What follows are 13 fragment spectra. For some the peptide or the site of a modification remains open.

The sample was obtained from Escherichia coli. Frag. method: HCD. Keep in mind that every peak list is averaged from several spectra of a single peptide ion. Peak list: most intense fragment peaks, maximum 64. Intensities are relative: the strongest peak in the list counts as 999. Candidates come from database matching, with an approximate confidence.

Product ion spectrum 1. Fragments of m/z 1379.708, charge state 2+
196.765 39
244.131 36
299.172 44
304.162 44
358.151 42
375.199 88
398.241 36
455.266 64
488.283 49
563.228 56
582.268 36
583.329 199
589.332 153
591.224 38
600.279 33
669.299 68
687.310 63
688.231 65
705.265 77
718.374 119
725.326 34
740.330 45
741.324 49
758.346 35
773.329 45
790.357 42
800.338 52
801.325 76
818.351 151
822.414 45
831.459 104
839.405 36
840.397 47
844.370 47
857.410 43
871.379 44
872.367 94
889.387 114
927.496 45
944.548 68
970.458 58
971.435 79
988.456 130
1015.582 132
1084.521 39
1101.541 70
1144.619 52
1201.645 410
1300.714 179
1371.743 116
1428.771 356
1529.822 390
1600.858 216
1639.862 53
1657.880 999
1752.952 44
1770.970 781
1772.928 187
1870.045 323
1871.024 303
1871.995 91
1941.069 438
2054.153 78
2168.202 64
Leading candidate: MSEGWNIAVLGATGAVGEALLETLAER
Posterior probability: 99%
Other candidates: -
PTMs: none; Monoisotopic mass: 2757.4007 Da; Matched intensity: 83%; Bond coverage: 21 of 26
Ion assignments:
299.172 → internal-NIA
304.162 → y2
358.151 → internal-GWN
375.199 → y3
398.241 → internal-NIAV
488.283 → y4
563.228 → a5
589.332 → y5
591.224 → b5
705.265 → b6
718.374 → y6
790.357 → a7
800.338 → b7-H2O
801.325 → b7-NH3
818.351 → b7
831.459 → y7
871.379 → b8-H2O
872.367 → b8-NH3
889.387 → b8
944.548 → y8
971.435 → b9-NH3
988.456 → b9
1015.582 → y9
1084.521 → b10-NH3
1101.541 → b10
1144.619 → y10
1201.645 → y11
1300.714 → y12
1371.743 → y13
1428.771 → y14
1529.822 → y15
1600.858 → y16
1639.862 → y17-H2O
1657.880 → y17
1752.952 → y18-H2O
1770.970 → y18
1870.045 → y19
1871.024 → y19+i
1941.069 → y20
2054.153 → y21
2168.202 → y22

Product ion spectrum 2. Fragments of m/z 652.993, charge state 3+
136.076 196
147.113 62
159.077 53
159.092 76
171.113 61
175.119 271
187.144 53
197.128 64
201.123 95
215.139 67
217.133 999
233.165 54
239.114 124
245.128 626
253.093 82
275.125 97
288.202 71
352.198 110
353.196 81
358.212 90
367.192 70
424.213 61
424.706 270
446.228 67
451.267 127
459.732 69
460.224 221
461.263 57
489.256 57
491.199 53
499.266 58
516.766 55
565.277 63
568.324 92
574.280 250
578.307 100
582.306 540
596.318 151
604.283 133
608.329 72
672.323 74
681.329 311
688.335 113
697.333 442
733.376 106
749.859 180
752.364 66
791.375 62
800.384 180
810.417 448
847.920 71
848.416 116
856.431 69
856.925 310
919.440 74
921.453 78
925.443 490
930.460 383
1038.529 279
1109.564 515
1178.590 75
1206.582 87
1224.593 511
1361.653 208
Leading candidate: PFITHHN[Deamidated]ALDLDMYLR
Posterior probability: 99%
Other candidates: -
PTMs: deamidation on N7; Monoisotopic mass: 1955.9564 Da; Matched intensity: 91%; Bond coverage: 15 of 15
Ion assignments:
136.076 → immonium Y
175.119 → y1
187.144 → internal-IT-CO
197.128 → internal-IT-H2O
215.139 → internal-IT
217.133 → a2
239.114 → internal-TH
245.128 → b2
253.093 → internal-HN[Deamidated]
275.125 → internal-HH
288.202 → y2
352.198 → internal-ITH
358.212 → b3
367.192 → b6^2
424.706 → b7^2
451.267 → y3
460.224 → b8^2
489.256 → internal-ITHH
491.199 → internal-THHN[Deamidated]
499.266 → internal-FITH
516.766 → b9^2
565.277 → y4-NH3
568.324 → a5
574.280 → b10^2
578.307 → b5-H2O
582.306 → y4
596.318 → b5
604.283 → y10-NH3^2
672.323 → y11-H2O^2
681.329 → y11^2
688.335 → b12^2
697.333 → y5
733.376 → b6
749.859 → y12^2
791.375 → y13-H2O^2
800.384 → y13^2
810.417 → y6
847.920 → y14-H2O^2
848.416 → y14-H2O^2+i
856.925 → y14^2
919.440 → b8
921.453 → y15-H2O^2
925.443 → y7
930.460 → y15^2
1038.529 → y8
1109.564 → y9
1206.582 → y10-H2O
1224.593 → y10
1361.653 → y11

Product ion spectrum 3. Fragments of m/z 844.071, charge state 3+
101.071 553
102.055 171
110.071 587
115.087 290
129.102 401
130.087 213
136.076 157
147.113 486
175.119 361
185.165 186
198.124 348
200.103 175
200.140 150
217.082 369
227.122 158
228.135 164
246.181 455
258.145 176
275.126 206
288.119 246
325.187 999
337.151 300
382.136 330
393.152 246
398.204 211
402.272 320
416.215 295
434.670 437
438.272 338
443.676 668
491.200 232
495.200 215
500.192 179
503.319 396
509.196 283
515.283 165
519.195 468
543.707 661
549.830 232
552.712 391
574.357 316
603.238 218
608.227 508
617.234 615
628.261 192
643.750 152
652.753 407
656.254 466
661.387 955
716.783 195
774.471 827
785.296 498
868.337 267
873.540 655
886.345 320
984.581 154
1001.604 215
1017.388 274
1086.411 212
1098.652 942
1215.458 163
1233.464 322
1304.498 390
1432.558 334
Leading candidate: N[Deamidated]EHHHETMSEAQPQVISATGVVK
Posterior probability: 99%
Other candidates: -
PTMs: deamidation on N1; Monoisotopic mass: 2529.1918 Da; Matched intensity: 87%; Bond coverage: 19 of 22
Ion assignments:
101.071 → immonium Q
102.055 → immonium E
110.071 → immonium H
129.102 → y1-H2O
130.087 → y1-NH3
147.113 → y1
200.103 → internal-AQ
200.140 → internal-QV-CO
217.082 → a2
228.135 → internal-QV
246.181 → y2
258.145 → internal-TGV
275.126 → internal-HH
288.119 → internal-SEA
325.187 → internal-PQV
382.136 → b3
393.152 → b6^2
402.272 → y4
434.670 → b7-H2O^2
438.272 → internal-PQVI
443.676 → b7^2
491.200 → a4
500.192 → b8-H2O^2
503.319 → y5
509.196 → b8^2
519.195 → b4
543.707 → b9-H2O^2
549.830 → y11^2
552.712 → b9^2
574.357 → y6
608.227 → b10-H2O^2
617.234 → b10^2
628.261 → a5
643.750 → b11-H2O^2
652.753 → b11^2
656.254 → b5
661.387 → y7
716.783 → b12^2
774.471 → y8
785.296 → b6
868.337 → b7-H2O
873.540 → y9
886.345 → b7
984.581 → y10-NH3
1001.604 → y10
1017.388 → b8
1086.411 → b9-H2O
1098.652 → y11
1215.458 → b10-H2O
1233.464 → b10
1304.498 → b11
1432.558 → b12

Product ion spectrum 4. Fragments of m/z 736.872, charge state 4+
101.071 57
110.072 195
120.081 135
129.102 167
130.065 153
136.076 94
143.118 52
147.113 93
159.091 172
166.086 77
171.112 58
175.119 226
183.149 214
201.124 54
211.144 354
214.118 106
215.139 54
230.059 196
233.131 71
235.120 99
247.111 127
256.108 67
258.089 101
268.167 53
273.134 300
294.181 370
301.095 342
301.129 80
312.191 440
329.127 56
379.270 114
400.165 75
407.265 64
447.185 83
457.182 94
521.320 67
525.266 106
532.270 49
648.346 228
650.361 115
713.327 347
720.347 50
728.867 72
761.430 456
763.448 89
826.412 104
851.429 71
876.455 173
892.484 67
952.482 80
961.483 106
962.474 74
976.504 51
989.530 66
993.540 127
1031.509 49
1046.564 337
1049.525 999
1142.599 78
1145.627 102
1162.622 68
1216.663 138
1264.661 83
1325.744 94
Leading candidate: N[Deamidated]WVM[Oxidation]IPHVTHFDKTDITELEAFRK
Posterior probability: 85%
Other candidates: -
PTMs: deamidation on N1 and oxidation on M4; Monoisotopic mass: 2943.4589 Da; Matched intensity: 14%; Bond coverage: 7 of 23
Ion assignments:
110.072 → immonium H
120.081 → immonium F
129.102 → y1-H2O
147.113 → y1
159.091 → immonium W
521.320 → y4
650.361 → y5
763.448 → y6
892.484 → y7
993.540 → y8
1142.599 → y19^2

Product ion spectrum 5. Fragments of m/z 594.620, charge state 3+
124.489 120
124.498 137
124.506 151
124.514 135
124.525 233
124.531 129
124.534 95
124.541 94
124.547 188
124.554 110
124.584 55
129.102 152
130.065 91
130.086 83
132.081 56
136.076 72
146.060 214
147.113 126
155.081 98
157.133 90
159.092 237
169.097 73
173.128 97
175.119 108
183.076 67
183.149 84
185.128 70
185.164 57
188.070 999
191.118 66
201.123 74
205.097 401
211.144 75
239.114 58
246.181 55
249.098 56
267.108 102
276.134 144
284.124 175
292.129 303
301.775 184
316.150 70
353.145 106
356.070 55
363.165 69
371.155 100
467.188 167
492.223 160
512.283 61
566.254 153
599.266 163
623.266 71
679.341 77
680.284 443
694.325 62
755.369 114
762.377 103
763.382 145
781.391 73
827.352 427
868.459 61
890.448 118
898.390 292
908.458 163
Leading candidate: NNQVHTLTPGESLDAW
Posterior probability: 90%
Other candidates: -
PTMs: none; Monoisotopic mass: 1780.8380 Da; Matched intensity: 12%; Bond coverage: 4 of 15
Ion assignments:
159.092 → immonium W
205.097 → y1
276.134 → y2
694.325 → b6
890.448 → b8-H2O
908.458 → b8

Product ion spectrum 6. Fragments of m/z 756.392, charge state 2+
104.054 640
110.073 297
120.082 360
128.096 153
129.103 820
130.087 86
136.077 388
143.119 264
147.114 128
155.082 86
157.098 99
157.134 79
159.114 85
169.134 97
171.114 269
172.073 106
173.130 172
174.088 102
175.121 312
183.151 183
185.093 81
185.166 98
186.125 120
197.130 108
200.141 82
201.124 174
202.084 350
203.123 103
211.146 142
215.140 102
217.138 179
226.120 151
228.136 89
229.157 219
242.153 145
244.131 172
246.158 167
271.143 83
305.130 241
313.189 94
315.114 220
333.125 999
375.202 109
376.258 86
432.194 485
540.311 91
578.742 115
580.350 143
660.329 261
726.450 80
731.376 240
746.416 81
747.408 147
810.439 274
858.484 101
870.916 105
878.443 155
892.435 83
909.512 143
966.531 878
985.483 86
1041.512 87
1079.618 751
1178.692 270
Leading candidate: N[Deamidated]SMVIGVTEGFTKK
Posterior probability: 99%
Other candidates: -
PTMs: deamidation on N1; Monoisotopic mass: 1510.7701 Da; Matched intensity: 34%; Bond coverage: 8 of 13
Ion assignments:
104.054 → immonium M
120.082 → immonium F
129.103 → y1-H2O
130.087 → y1-NH3
147.114 → y1
376.258 → y3
540.311 → y10^2
580.350 → y5
810.439 → y7
909.512 → y8
966.531 → y9
1079.618 → y10
1178.692 → y11

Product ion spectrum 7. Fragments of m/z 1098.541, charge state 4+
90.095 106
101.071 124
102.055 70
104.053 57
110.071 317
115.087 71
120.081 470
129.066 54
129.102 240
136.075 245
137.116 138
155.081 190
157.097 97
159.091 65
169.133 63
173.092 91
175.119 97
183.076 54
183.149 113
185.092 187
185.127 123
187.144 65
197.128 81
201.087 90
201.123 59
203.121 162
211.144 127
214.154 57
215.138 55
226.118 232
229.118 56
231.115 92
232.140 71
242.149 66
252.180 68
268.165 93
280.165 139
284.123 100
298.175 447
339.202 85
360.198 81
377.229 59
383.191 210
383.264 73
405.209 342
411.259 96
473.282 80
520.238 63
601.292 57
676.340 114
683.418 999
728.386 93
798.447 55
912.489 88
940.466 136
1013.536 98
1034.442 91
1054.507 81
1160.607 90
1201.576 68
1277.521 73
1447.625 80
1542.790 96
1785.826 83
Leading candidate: MVLNRNPDNFFAENEQAAFHPGHIVPGLDFTNDPLLQGR
Posterior probability: 90%
Other candidates: -
PTMs: none; Monoisotopic mass: 4390.1342 Da; Matched intensity: 45%; Bond coverage: 15 of 38
Ion assignments:
101.071 → immonium Q
102.055 → immonium E
104.053 → immonium M
110.071 → immonium H
120.081 → immonium F
175.119 → y1
203.121 → a2
231.115 → b2
232.140 → y2
268.165 → internal-PGL
360.198 → y3
383.191 → internal-PGLD
473.282 → y4
601.292 → b10^2
683.418 → y6
728.386 → b6
798.447 → y7
912.489 → y8
940.466 → b8
1013.536 → y9
1054.507 → b9
1160.607 → y10
1201.576 → b10
1542.790 → y14

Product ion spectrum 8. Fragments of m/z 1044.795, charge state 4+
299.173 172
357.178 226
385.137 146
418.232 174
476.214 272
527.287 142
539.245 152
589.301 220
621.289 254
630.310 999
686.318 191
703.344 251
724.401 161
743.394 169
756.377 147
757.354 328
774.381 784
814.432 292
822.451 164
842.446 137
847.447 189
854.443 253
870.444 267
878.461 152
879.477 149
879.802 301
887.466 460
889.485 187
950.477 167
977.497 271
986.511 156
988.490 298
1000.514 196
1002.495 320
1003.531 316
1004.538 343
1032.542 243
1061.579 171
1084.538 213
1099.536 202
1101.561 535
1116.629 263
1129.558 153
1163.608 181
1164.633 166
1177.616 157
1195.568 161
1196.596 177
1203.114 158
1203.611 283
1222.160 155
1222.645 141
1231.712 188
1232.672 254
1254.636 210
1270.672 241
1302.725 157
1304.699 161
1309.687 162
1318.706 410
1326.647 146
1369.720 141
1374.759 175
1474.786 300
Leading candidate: NLGIELTDDQLNITPPPDVN[Deamidated]GLKKDPSLSLYAIPDGDVK
Posterior probability: 90%
Other candidates: -
PTMs: deamidation on N20; Monoisotopic mass: 4175.1526 Da; Matched intensity: 34%; Bond coverage: 11 of 38
Ion assignments:
357.178 → internal-DQL
385.137 → internal-PDGD
418.232 → y4
527.287 → b5
589.301 → y11^2
621.289 → internal-PPPDVN[Deamidated]
630.310 → y6
724.401 → b7-NH3
743.394 → y7
814.432 → y8
879.477 → y25^3
879.802 → y25^3+i
977.497 → y9
1000.514 → b28^3
1099.536 → b10
1177.616 → y11
1195.568 → b11-NH3
1309.687 → y25-H2O^2
1318.706 → y25^2
1326.647 → b12
1474.786 → y14

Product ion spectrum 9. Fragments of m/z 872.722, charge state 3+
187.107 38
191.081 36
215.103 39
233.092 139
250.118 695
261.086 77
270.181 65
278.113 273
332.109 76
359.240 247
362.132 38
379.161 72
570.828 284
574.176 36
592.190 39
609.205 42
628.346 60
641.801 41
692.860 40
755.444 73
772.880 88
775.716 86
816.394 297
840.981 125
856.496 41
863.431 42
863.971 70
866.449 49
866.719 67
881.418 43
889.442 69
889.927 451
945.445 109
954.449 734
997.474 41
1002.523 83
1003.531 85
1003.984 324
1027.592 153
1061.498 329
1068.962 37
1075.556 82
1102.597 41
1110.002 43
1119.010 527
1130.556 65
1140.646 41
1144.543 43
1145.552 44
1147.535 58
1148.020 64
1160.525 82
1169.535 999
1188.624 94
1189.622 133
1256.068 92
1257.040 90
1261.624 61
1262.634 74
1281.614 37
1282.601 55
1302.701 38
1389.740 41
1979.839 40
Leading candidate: N[Deamidated]YTDDVEFSC[Carbamidomethyl]EDAGRTPIADLAR
Posterior probability: 99%
Other candidates: -
PTMs: deamidation on N1 and carbamidomethylation on C10; Monoisotopic mass: 2615.1446 Da; Matched intensity: 60%; Bond coverage: 14 of 22
Ion assignments:
187.107 → internal-DV-CO
215.103 → internal-DV
261.086 → b2-H2O
332.109 → internal-TDD
359.240 → y3
362.132 → b3-H2O
570.828 → y11^2
592.190 → b5-H2O
628.346 → y12^2
692.860 → y13^2
755.444 → y7
772.880 → y14^2
816.394 → y15^2
856.496 → y8
866.719 → precursor-H2O^3
881.418 → y16-NH3^2
889.927 → y16^2
945.445 → y17-H2O^2
954.449 → y17^2
1003.984 → y18^2
1061.498 → y19^2
1110.002 → y20-H2O^2
1119.010 → y20^2
1140.646 → y11
1160.525 → y21-H2O^2
1169.535 → y21^2

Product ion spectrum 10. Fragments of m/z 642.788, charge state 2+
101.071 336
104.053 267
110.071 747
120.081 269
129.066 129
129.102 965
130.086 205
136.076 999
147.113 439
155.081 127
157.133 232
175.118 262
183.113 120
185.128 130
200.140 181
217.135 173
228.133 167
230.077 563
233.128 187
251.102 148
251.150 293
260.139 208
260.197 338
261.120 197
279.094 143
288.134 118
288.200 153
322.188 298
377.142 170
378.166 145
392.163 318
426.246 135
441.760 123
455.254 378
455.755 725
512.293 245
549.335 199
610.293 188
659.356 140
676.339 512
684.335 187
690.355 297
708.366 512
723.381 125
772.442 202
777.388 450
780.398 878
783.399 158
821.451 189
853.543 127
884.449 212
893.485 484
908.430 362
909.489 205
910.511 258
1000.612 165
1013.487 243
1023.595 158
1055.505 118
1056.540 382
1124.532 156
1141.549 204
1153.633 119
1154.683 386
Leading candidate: NN[Deamidated]FMTPEQFR
Posterior probability: 60%
Other candidates: N[Deamidated]NFMTPEQFR (40%)
The doubt is over which residue is modified.
Ion assignments, assuming the first:
101.071 → immonium Q
104.053 → immonium M
120.081 → immonium F
175.118 → y1
230.077 → b2
322.188 → y2
377.142 → b3
676.339 → y5
777.388 → y6
908.430 → y7
1055.505 → y8

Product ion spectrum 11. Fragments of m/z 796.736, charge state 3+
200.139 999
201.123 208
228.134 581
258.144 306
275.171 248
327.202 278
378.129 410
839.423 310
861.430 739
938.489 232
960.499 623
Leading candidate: NIVNDPSVVFDDIVTN[Deamidated]EQIQK
Posterior probability: 90%
Other candidates: -
PTMs: deamidation on N16; Monoisotopic mass: 2387.1856 Da; Matched intensity: 100%; Bond coverage: 7 of 20
Ion assignments:
200.139 → a2
201.123 → internal-VT
228.134 → b2
258.144 → y2-NH3
275.171 → y2
327.202 → b3
378.129 → internal-FDD
839.423 → b8
861.430 → y7
938.489 → b9
960.499 → y8

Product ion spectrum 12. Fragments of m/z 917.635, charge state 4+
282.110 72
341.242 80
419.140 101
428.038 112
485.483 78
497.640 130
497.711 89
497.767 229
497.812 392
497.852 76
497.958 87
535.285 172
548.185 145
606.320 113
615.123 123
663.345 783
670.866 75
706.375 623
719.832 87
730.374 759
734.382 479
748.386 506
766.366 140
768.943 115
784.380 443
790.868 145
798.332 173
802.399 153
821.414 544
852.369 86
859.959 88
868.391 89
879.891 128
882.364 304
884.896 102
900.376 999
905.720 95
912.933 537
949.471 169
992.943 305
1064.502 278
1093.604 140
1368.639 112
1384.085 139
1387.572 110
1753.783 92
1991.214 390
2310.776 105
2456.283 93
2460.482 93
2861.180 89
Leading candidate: [Acetyl]-MSTS[Phospho]DDIHN[Deamidated]TTATGKC[Carbamidomethyl]PFHQGGHDQSAGAGTTTR
Posterior probability: 25%
Other candidates: [Acetyl]-MS[Phospho]TSDDIHN[Deamidated]TTATGKC[Carbamidomethyl]PFHQGGHDQSAGAGTTTR (20%); [Acetyl]-MST[Phospho]SDDIHN[Deamidated]TTATGKC[Carbamidomethyl]PFHQGGHDQSAGAGTTTR (15%); [Acetyl]-MSTSDDIHN[Deamidated]T[Phospho]TATGKC[Carbamidomethyl]PFHQGGHDQSAGAGTTTR (10%)
The doubt is over which residue is modified.
Ion assignments, assuming the first:
535.285 → y5
606.320 → y6
663.345 → y7
734.382 → y8
790.868 → y16^2
821.414 → y9
912.933 → y18^2
949.471 → y10
992.943 → y19^2
1064.502 → y11

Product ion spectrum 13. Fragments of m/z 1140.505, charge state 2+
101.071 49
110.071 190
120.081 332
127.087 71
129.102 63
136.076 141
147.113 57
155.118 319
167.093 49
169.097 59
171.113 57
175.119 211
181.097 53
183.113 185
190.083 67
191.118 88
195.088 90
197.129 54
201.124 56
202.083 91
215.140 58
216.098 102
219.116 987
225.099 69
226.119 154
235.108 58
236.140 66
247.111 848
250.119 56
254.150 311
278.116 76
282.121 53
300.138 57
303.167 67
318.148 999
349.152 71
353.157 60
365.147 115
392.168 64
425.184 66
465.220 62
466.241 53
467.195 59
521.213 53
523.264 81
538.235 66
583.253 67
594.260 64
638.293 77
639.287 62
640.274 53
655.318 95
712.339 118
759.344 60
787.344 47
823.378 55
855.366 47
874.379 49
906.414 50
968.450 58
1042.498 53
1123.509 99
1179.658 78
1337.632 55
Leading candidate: M[Oxidation]VAFSNYFFDTTQGHSQING
Posterior probability: 90%
Other candidates: -
PTMs: oxidation on M1; Monoisotopic mass: 2278.9953 Da; Matched intensity: 72%; Bond coverage: 9 of 19
Ion assignments:
101.071 → immonium Q
110.071 → immonium H
120.081 → immonium F
136.076 → immonium Y
167.093 → internal-GH-CO
171.113 → internal-VA
183.113 → b2-CH4SO
190.083 → y2
195.088 → internal-GH
202.083 → internal-SN
216.098 → internal-SQ
219.116 → a2
225.099 → internal-HS
235.108 → internal-FS
247.111 → b2
250.119 → internal-NY-CO
254.150 → b3-CH4SO
278.116 → internal-NY
282.121 → internal-GHS
300.138 → b3-H2O
303.167 → y3
318.148 → b3
349.152 → internal-FSN
353.157 → internal-HSQ
365.147 → internal-SNY
425.184 → internal-NYF
465.220 → b4
466.241 → internal-HSQI
638.293 → y6-NH3
639.287 → y6-NH3+i
655.318 → y6
712.339 → y7
823.378 → y8-NH3
1042.498 → y10
1123.509 → b9